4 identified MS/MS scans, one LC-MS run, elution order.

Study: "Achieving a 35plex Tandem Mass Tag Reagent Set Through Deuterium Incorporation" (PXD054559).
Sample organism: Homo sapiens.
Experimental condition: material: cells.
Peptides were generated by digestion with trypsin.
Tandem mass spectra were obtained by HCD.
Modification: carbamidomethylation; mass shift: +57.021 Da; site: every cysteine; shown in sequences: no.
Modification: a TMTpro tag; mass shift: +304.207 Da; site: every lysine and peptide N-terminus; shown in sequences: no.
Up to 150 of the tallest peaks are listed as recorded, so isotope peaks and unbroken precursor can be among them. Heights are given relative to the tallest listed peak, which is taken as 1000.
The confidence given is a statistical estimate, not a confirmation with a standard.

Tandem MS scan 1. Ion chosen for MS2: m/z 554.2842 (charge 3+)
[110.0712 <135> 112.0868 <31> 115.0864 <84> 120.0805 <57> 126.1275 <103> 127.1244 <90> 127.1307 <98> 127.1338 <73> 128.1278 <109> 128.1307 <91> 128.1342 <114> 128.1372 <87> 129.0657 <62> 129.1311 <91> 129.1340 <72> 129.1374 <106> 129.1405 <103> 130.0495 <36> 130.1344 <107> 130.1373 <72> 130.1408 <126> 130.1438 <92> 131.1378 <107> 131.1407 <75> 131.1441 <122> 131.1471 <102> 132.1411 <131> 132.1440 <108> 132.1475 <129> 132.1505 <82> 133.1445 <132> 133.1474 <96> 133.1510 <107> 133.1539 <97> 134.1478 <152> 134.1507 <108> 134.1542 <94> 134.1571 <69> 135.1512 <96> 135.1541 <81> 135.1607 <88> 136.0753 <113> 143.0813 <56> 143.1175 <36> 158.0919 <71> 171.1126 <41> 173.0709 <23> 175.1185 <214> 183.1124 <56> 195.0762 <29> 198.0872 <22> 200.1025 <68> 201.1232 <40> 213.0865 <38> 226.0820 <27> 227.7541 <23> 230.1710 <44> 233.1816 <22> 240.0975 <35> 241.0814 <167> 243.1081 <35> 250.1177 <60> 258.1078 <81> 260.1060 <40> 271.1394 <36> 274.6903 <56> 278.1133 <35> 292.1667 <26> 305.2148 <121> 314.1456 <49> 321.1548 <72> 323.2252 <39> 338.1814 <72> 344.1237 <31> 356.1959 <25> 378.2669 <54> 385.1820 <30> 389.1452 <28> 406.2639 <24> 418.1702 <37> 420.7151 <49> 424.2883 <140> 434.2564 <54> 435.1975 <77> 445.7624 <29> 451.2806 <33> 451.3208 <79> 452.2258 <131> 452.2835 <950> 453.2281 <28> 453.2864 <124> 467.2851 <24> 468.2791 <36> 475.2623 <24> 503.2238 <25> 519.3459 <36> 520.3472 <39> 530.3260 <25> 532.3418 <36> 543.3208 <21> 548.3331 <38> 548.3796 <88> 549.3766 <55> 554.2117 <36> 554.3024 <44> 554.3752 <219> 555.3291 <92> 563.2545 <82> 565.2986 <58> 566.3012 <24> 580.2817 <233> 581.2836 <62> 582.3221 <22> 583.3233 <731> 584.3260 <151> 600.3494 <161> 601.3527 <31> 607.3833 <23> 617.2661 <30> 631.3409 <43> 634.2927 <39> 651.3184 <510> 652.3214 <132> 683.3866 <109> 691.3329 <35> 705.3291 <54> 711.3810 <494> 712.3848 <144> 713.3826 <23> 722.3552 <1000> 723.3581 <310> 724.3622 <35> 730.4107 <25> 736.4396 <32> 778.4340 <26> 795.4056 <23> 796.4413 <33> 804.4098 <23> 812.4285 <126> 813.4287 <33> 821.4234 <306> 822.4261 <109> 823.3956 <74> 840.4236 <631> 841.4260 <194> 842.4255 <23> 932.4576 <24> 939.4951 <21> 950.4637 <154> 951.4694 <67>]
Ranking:
- FMQEVAAQNYR: 0.99
Matched peaks:
175.1185	y1+
338.1814	y2+
452.2258	y3+
580.2817	y4+
651.3184	y5+
722.3552	y6+
821.4234	y7+
950.4637	y8+
452.2835	b1+
583.3233	b2+
711.3810	b3+
840.4236	b4+
939.4951	b5+
158.0919	y1-NH3+
321.1548	y2-NH3+
435.1975	y3-NH3+
563.2545	y4-NH3+
634.2927	y5-NH3+
705.3291	y6-NH3+
932.4576	y8-H2O+
823.3956	b4-NH3+
424.2883	a1+
683.3866	a3+
812.4285	a4+
115.0864	int(AA-CO)
143.0813	int(AA)
143.1175	int(VA-CO)
171.1126	int(VA)
200.1025	int(AQ)
240.0975	int(QE-H2O)
243.1081	int(QN)
250.1177	int(NY-CO)
258.1078	int(QE)
260.1060	int(MQ)
271.1394	int(AAQ)
278.1133	int(NY)
314.1456	int(AQN)
385.1820	int(AAQN)
389.1452	int(MQE)
112.0868	imm. R-NH3
120.0805	imm. F
136.0753	imm. Y
305.2148	whole tag
126.1275	tag reporter
127.1244	tag reporter
127.1307	tag reporter
127.1338	tag reporter
128.1278	tag reporter
128.1307	tag reporter
128.1342	tag reporter
128.1372	tag reporter
129.1311	tag reporter
129.1340	tag reporter
129.1374	tag reporter
129.1405	tag reporter
130.1344	tag reporter
130.1373	tag reporter
130.1408	tag reporter
130.1438	tag reporter
131.1378	tag reporter
131.1407	tag reporter
131.1441	tag reporter
131.1471	tag reporter
132.1411	tag reporter
132.1440	tag reporter
132.1475	tag reporter
132.1505	tag reporter
133.1445	tag reporter
133.1474	tag reporter
133.1510	tag reporter
133.1539	tag reporter
134.1478	tag reporter
134.1507	tag reporter
134.1542	tag reporter
134.1571	tag reporter
135.1512	tag reporter
135.1541	tag reporter
135.1607	tag reporter
453.2281	y3+ 13C
453.2864	b1+ 13C
581.2836	y4+ 13C
584.3260	b2+ 13C
652.3214	y5+ 13C
712.3848	b3+ 13C
713.3826	b3+ 13C2
723.3581	y6+ 13C
724.3622	y6+ 13C2
813.4287	a4+ 13C
822.4261	y7+ 13C
841.4260	b4+ 13C
842.4255	b4+ 13C2
951.4694	y8+ 13C

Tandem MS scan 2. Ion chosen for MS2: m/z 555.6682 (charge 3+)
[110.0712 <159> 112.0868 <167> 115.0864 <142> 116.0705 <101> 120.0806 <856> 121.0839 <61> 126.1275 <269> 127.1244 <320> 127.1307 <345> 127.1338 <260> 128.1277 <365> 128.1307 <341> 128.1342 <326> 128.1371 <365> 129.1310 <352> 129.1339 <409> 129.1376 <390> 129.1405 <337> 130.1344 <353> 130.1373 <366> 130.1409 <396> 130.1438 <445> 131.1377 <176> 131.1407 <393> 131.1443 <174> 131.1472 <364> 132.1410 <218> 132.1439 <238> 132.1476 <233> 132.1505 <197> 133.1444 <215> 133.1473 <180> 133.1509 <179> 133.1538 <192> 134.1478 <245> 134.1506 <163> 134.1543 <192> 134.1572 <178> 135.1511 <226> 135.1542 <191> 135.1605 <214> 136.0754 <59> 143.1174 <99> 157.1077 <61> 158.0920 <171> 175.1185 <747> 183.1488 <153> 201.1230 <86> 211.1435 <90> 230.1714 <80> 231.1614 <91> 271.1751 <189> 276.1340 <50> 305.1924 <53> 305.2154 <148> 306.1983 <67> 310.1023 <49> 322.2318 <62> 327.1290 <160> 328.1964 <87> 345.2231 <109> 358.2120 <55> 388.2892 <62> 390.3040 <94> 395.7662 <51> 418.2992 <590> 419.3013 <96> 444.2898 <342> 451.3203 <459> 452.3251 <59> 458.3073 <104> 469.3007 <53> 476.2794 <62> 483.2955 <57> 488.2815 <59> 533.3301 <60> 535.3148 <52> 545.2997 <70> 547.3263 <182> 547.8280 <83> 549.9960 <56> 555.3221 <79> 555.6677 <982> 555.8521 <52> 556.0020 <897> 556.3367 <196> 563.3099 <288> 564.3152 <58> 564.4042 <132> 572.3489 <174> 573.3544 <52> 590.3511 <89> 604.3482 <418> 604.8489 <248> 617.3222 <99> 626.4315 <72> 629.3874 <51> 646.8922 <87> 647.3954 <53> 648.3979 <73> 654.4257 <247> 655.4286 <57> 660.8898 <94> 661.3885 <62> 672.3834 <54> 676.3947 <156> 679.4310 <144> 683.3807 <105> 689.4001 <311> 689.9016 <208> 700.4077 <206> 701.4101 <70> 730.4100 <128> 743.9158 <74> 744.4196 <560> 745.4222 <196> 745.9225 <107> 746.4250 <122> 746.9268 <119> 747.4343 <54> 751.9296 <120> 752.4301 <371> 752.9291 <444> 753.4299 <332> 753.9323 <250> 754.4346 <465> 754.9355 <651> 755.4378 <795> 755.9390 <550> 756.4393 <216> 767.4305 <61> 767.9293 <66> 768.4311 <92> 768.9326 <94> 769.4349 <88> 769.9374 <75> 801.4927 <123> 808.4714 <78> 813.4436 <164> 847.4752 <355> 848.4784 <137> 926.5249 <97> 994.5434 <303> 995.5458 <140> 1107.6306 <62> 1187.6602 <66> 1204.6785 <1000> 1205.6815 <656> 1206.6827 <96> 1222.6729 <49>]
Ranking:
- RPLFFQNLGIR: 0.99
Matched peaks:
175.1185	y1+
345.2231	y3+
458.3073	y4+
572.3489	y5+
700.4077	y6+
847.4752	y7+
994.5434	y8+
1107.6306	y9+
1204.6785	y10+
231.1614	b1++
483.2955	b5++
547.3263	b6++
604.3482	b7++
660.8898	b8++
689.4001	b9++
157.1077	y1-H2O+
158.0920	y1-NH3+
271.1751	y2-NH3+
328.1964	y3-NH3+
683.3807	y6-NH3+
1187.6602	y10-NH3+
654.4257	b3-NH3+
801.4927	b4-NH3+
549.9960	prec-NH3+++
555.6677	prec+++
358.2120	int(PLF)
112.0868	imm. R-NH3
120.0806	imm. F
305.2154	whole tag
126.1275	tag reporter
127.1244	tag reporter
127.1307	tag reporter
127.1338	tag reporter
128.1277	tag reporter
128.1307	tag reporter
128.1342	tag reporter
128.1371	tag reporter
129.1310	tag reporter
129.1339	tag reporter
129.1376	tag reporter
129.1405	tag reporter
130.1344	tag reporter
130.1373	tag reporter
130.1409	tag reporter
130.1438	tag reporter
131.1377	tag reporter
131.1407	tag reporter
131.1443	tag reporter
131.1472	tag reporter
132.1410	tag reporter
132.1439	tag reporter
132.1476	tag reporter
132.1505	tag reporter
133.1444	tag reporter
133.1473	tag reporter
133.1509	tag reporter
133.1538	tag reporter
134.1478	tag reporter
134.1506	tag reporter
134.1543	tag reporter
134.1572	tag reporter
135.1511	tag reporter
135.1542	tag reporter
135.1605	tag reporter
121.0839	imm. F 13C
547.8280	b6++ 13C
556.0020	prec+++ 13C
556.3367	prec+++ 13C2
573.3544	y5+ 13C
604.8489	b7++ 13C
655.4286	b3-NH3+ 13C
661.3885	b8++ 13C
689.9016	b9++ 13C
701.4101	y6+ 13C
848.4784	y7+ 13C
995.5458	y8+ 13C
1205.6815	y10+ 13C
1206.6827	y10+ 13C2

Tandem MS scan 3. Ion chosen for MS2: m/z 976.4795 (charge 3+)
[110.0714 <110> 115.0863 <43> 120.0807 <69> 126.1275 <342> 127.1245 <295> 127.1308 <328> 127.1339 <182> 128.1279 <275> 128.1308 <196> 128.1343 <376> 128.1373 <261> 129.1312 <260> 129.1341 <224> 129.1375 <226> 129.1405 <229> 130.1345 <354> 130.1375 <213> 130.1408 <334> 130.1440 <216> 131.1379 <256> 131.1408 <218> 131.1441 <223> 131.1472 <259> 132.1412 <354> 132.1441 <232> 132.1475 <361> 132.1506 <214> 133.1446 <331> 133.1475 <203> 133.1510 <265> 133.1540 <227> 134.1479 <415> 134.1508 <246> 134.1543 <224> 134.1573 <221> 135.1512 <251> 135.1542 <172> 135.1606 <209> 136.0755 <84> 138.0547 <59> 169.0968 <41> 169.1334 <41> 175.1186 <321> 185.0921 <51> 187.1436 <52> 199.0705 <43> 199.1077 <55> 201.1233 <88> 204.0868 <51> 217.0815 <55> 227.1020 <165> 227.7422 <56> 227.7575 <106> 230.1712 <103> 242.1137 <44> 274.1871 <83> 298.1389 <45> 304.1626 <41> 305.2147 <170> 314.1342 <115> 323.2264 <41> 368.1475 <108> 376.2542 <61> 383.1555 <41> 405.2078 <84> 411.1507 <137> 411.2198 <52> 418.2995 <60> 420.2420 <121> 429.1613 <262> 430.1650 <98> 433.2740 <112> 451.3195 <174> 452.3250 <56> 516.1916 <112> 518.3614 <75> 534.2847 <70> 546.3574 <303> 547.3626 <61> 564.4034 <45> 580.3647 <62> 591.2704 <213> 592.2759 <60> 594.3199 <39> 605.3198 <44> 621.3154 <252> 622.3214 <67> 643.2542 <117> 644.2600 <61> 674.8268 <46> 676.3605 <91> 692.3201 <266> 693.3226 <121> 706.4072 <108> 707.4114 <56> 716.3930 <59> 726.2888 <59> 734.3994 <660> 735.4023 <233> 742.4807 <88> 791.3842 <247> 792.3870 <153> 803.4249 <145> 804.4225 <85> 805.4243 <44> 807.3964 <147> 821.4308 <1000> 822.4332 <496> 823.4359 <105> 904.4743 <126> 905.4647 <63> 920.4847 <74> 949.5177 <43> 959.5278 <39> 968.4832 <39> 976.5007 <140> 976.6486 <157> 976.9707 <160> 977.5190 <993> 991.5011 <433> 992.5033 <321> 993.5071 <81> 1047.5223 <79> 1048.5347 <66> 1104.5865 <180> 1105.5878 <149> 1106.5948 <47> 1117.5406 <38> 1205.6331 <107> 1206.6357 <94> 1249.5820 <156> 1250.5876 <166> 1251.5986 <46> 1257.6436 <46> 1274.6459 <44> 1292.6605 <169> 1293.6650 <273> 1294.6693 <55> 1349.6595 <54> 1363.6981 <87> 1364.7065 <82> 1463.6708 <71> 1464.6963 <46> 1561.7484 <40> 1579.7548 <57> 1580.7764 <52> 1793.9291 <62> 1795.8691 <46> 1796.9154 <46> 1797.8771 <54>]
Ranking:
- DNSISPESDVDTASTISLVTGETER: 0.99
Matched peaks:
175.1186	y1+
304.1626	y2+
405.2078	y3+
591.2704	y5+
692.3201	y6+
791.3842	y7+
904.4743	y8+
991.5011	y9+
1104.5865	y10+
1205.6331	y11+
1292.6605	y12+
1363.6981	y13+
1579.7548	y15+
420.2420	b1+
534.2847	b2+
621.3154	b3+
734.3994	b4+
821.4308	b5+
1047.5223	b7+
1249.5820	b9+
1463.6708	b11+
594.3199	y11-H2O++
1274.6459	y12-H2O+
1561.7484	y15-H2O+
716.3930	b4-H2O+
803.4249	b5-H2O+
1117.5406	b8-NH3+
706.4072	a4+
185.0921	int(SP)
199.0705	int(ES-H2O)
199.1077	int(PE-CO)
201.1233	int(SI)
217.0815	int(ES)
227.1020	int(PE)
314.1342	int(SPE)
429.1613	int(PESD)
643.2542	int(PESDVD)
305.2147	whole tag
126.1275	tag reporter
127.1245	tag reporter
127.1308	tag reporter
127.1339	tag reporter
128.1279	tag reporter
128.1308	tag reporter
128.1343	tag reporter
128.1373	tag reporter
129.1312	tag reporter
129.1341	tag reporter
129.1375	tag reporter
129.1405	tag reporter
130.1345	tag reporter
130.1375	tag reporter
130.1408	tag reporter
130.1440	tag reporter
131.1379	tag reporter
131.1408	tag reporter
131.1441	tag reporter
131.1472	tag reporter
132.1412	tag reporter
132.1441	tag reporter
132.1475	tag reporter
132.1506	tag reporter
133.1446	tag reporter
133.1475	tag reporter
133.1510	tag reporter
133.1540	tag reporter
134.1479	tag reporter
134.1508	tag reporter
134.1543	tag reporter
134.1573	tag reporter
135.1512	tag reporter
135.1542	tag reporter
135.1606	tag reporter
430.1650	int(PESD) 13C
592.2759	y5+ 13C
622.3214	b3+ 13C
644.2600	int(PESDVD) 13C
693.3226	y6+ 13C
707.4114	a4+ 13C
735.4023	b4+ 13C
792.3870	y7+ 13C
804.4225	b5-H2O+ 13C
805.4243	b5-H2O+ 13C2
822.4332	b5+ 13C
823.4359	b5+ 13C2
992.5033	y9+ 13C
993.5071	y9+ 13C2
1048.5347	b7+ 13C
1105.5878	y10+ 13C
1106.5948	y10+ 13C2
1206.6357	y11+ 13C
1250.5876	b9+ 13C
1251.5986	b9+ 13C2
1364.7065	y13+ 13C

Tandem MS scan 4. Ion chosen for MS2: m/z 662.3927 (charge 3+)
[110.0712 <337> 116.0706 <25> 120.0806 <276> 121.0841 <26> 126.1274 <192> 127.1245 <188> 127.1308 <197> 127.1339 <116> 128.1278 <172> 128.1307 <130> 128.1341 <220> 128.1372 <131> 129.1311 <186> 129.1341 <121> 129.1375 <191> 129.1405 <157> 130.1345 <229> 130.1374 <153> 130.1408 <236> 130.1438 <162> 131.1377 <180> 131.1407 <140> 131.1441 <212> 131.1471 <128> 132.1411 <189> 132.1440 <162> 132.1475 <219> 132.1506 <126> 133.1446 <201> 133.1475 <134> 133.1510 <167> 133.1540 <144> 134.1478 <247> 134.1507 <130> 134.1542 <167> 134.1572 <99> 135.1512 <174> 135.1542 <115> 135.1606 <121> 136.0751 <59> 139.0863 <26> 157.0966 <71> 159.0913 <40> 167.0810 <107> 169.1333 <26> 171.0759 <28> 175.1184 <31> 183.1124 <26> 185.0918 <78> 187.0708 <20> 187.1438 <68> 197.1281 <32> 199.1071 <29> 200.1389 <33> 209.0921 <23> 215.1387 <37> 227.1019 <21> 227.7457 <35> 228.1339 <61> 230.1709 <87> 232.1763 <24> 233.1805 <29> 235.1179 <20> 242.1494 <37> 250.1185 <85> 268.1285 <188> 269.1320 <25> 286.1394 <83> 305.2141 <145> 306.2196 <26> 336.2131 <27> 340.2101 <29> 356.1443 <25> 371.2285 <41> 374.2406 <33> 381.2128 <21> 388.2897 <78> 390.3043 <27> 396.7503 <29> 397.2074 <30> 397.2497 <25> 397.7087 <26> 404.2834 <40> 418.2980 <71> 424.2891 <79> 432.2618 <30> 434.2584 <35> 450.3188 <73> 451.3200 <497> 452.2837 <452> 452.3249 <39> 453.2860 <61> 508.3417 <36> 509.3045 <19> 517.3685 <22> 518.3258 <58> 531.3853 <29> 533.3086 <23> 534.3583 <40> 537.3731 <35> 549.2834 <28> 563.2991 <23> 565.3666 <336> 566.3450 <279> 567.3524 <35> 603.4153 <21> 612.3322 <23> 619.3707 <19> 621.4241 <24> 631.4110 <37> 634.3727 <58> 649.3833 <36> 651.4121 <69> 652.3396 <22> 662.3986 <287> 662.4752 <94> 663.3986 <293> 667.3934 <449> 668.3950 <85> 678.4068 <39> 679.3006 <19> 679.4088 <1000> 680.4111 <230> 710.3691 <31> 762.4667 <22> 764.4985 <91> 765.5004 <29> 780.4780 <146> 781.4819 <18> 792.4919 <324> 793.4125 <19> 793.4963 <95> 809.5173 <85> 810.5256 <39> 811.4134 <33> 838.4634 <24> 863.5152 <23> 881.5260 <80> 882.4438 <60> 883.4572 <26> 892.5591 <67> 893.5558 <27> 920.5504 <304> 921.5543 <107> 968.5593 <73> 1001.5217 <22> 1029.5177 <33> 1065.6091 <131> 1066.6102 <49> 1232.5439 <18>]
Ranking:
- FINLQPSTLTDK: 0.99
Matched peaks:
451.3200	y1+
566.3450	y2+
667.3934	y3+
780.4780	y4+
881.5260	y5+
968.5593	y6+
1065.6091	y7+
533.3086	y7++
452.2837	b1+
565.3666	b2+
679.4088	b3+
792.4919	b4+
920.5504	b5+
649.3833	y3-H2O+
762.4667	y4-H2O+
863.5152	y5-H2O+
432.2618	y5-H2O++
424.2891	a1+
537.3731	a2+
651.4121	a3+
764.4985	a4+
892.5591	a5+
157.0966	int(PS-CO)
167.0810	int(PS-H2O)
185.0918	int(PS)
187.1438	int(TL-CO)
197.1281	int(TL-H2O)
200.1389	int(IN-CO)
215.1387	int(TL)
228.1339	int(IN)
242.1494	int(LQ)
268.1285	int(PST-H2O)
286.1394	int(PST)
120.0806	imm. F
305.2141	whole tag
126.1274	tag reporter
127.1245	tag reporter
127.1308	tag reporter
127.1339	tag reporter
128.1278	tag reporter
128.1307	tag reporter
128.1341	tag reporter
128.1372	tag reporter
129.1311	tag reporter
129.1341	tag reporter
129.1375	tag reporter
129.1405	tag reporter
130.1345	tag reporter
130.1374	tag reporter
130.1408	tag reporter
130.1438	tag reporter
131.1377	tag reporter
131.1407	tag reporter
131.1441	tag reporter
131.1471	tag reporter
132.1411	tag reporter
132.1440	tag reporter
132.1475	tag reporter
132.1506	tag reporter
133.1446	tag reporter
133.1475	tag reporter
133.1510	tag reporter
133.1540	tag reporter
134.1478	tag reporter
134.1507	tag reporter
134.1542	tag reporter
134.1572	tag reporter
135.1512	tag reporter
135.1542	tag reporter
135.1606	tag reporter
121.0841	imm. F 13C
269.1320	int(PST-H2O) 13C
306.2196	whole tag 13C
452.3249	y1+ 13C
453.2860	b1+ 13C
567.3524	y2+ 13C
668.3950	y3+ 13C
680.4111	b3+ 13C
765.5004	a4+ 13C
781.4819	y4+ 13C
793.4963	b4+ 13C
893.5558	a5+ 13C
921.5543	b5+ 13C
1066.6102	y7+ 13C